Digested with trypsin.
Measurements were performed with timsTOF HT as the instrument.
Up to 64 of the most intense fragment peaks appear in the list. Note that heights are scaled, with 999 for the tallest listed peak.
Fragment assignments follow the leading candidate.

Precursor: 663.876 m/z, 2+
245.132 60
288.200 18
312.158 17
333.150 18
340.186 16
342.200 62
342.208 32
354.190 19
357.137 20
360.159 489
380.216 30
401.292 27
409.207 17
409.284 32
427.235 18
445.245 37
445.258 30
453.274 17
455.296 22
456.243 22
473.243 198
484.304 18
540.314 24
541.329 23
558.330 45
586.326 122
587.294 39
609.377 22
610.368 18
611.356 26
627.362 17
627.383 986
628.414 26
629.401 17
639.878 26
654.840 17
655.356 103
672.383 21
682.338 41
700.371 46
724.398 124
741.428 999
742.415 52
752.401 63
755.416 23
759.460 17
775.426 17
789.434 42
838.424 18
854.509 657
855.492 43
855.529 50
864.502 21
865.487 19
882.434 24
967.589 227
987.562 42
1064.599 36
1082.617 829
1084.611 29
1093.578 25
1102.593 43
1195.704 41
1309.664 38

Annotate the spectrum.
y2 +LR (288.20), y3 +I (401.29), y5 +PE (627.38), y6 +N (741.43), y7 +L (854.51), y8 +L (967.59), y8++ (484.30), y9 +D (1082.62), y10 +I (1195.70), b2 +MI (245.13), b3 +D (360.16), b4 +L (473.24), b5 +L (586.33), b6 +N (700.37), y5-H2O (609.38), y6-NH3 (724.40), y9-H2O (1064.60), a4 (445.25), a5 (558.33), p-NH3++ (655.36), int PEI (340.19), int IDL (342.20), int PEIL (453.27), int DLLN (456.24)

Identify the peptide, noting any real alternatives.
MIDLLNPEILR
Estimated confidence: 99%

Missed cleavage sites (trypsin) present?
It has none.

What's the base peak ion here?
Peak at m/z 741.428, assigned y6: the last 6 residues (NPEILR), charge 1+.

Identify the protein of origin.
Adenylosuccinate synthetase (purA, A0A3M7L9B8), residues 147 to 157.

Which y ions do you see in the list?
y2, y3, y5, y6, y7, y8, y9 and y10.